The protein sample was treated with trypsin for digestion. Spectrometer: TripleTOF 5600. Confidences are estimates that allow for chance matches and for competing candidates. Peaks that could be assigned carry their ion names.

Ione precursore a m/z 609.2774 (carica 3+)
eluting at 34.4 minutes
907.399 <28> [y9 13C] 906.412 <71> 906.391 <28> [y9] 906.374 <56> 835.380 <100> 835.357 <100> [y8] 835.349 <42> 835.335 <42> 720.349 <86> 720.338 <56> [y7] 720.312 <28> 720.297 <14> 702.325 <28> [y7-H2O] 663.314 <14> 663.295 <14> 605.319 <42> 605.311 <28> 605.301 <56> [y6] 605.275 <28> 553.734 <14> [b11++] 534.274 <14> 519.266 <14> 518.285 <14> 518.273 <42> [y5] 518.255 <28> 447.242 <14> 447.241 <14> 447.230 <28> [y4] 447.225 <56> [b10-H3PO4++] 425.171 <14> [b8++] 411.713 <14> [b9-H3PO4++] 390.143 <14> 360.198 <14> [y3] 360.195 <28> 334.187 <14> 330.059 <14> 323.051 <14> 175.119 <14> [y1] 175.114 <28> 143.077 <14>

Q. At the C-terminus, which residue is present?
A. R (arginine).

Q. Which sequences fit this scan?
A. QKS(+79.97)PGAEAAADDSASGQR 0.90

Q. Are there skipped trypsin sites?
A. No cut occurred after K2, so the count is 1.